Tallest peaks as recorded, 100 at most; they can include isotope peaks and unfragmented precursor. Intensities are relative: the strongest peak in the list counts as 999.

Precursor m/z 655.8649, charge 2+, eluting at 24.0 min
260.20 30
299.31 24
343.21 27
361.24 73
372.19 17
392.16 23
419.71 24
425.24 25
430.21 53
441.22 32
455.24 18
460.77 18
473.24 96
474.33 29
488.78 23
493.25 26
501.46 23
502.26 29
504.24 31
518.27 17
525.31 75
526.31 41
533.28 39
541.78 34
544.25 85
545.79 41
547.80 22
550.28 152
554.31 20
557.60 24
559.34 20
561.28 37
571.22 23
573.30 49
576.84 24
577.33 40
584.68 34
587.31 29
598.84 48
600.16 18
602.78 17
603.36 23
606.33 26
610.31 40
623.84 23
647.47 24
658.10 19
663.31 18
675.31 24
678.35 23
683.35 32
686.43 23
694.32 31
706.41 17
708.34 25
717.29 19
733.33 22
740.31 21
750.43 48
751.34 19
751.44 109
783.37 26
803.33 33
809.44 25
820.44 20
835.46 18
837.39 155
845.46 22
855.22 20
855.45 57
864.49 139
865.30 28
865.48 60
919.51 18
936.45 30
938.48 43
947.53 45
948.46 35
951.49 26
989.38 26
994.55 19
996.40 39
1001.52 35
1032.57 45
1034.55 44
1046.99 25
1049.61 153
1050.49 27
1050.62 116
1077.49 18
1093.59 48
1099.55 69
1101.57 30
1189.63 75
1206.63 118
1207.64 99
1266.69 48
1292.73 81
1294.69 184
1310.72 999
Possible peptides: {"NFK(cam)NFEITIK": "good"}
PTMs: carbamidomethylation on K3
Formula: C61H95N15O17
Calculated mass: 1309.7030 Da
Intensity explained: 42%
From protein: Complement C5 (C5, P01031)
Taxon: Homo sapiens
Residues whose order the peaks leave open: I9-K10
Annotation:
* 260.20 = y2
* 361.24 = y3
* 430.21 = b3-NH3
* 474.33 = y4
* 525.31 = y8 2+
* 544.25 = b4-NH3
* 561.28 = b4
* 598.84 = y9 2+
* 603.36 = y5
* 708.34 = b5
* 750.43 = y6
* 837.39 = b6
* 864.49 = y7
* 865.48 = y7 M+1
* 1032.57 = y8-NH3
* 1049.61 = y8
* 1050.62 = y8 M+1
* 1310.72 = prec

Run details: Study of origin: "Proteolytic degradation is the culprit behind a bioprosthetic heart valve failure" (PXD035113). Species: Homo sapiens. For digestion, trypsin was used. The mass spectrometer was maXis.